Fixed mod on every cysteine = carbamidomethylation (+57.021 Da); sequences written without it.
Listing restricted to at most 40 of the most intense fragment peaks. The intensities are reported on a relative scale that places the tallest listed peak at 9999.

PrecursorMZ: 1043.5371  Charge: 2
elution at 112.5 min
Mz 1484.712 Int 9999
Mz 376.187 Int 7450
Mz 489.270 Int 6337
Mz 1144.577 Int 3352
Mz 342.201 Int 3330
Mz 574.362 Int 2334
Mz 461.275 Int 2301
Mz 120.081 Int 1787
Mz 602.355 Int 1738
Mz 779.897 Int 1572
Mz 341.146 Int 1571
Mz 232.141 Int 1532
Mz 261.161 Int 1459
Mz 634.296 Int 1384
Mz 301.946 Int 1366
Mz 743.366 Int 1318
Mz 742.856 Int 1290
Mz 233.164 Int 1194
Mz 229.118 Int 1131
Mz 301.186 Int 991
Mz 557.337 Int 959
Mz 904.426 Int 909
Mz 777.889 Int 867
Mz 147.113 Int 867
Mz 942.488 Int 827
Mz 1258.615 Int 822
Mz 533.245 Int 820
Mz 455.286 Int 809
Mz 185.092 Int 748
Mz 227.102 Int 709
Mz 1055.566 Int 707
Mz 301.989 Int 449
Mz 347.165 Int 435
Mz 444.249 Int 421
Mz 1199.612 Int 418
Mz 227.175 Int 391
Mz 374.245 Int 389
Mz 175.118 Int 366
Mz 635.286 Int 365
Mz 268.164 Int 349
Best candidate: FLDLLPENPSGGLVTWDGR (99%)
Formula: C95H144N24O29
Calculated monoisotopic mass: 2085.0531 Da
Error: +3.1 ppm
Precursor neutral mass: 2085.060 Da
Assignments: 120.08 immonium F, 175.12 y1, 185.09 PS internal, 227.10 PE internal, 227.18 LL internal, 229.12 LD internal, 232.14 y2, 233.16 a2, 261.16 b2, 341.15 PEN internal, 342.20 LDL internal, 347.17 y3, 376.19 b3, 455.29 LDLL internal, 461.28 a4, 489.27 b4, 533.25 y4, 574.36 a5, 602.36 b5, 634.30 y5, 742.86 y14^2, 942.49 b8, 1144.58 y11, 1258.62 y12, 1484.71 y14

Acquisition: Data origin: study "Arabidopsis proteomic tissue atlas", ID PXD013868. The sample was sourced from Arabidopsis thaliana. Recorded for this sample: strain: Columbia-0; genotype: wild type. Peptides were generated by digestion with trypsin. Which instrument and fragmentation? Q Exactive HF and HCD.